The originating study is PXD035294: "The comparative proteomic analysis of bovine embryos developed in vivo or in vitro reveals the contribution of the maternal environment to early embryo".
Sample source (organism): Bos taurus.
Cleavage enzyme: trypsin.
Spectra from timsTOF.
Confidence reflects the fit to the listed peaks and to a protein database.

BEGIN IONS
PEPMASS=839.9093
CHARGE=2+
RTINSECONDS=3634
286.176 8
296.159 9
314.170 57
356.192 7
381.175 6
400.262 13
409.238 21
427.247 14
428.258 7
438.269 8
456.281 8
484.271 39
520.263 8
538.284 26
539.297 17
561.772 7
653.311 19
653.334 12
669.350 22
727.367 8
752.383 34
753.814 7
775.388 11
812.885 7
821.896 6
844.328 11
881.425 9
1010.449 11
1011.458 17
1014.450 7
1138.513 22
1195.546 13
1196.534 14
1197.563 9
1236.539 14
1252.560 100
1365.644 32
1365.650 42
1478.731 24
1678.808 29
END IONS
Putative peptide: EALLGGQEEVDEYVK (confidence 99%)
Formula: C73H115N17O28
Precursor mass error: -3.4 ppm
Backbone bonds with an ion: 12 of 14
Neutral mass: 1677.804 Da
Marked peaks:
409.24 → y3
538.28 → y4
653.31 → y5
752.38 → y6
881.43 → y7
1010.45 → y8
1138.51 → y9
1195.55 → y10
1252.56 → y11
1365.65 → y12
1478.73 → y13
775.39 → y14(2+)
314.17 → b3
427.25 → b4
484.27 → b5
669.35 → b7
296.16 → b3-H2O
286.18 → a3
456.28 → a5
1678.81 → parent
356.19 → int(LGGQ)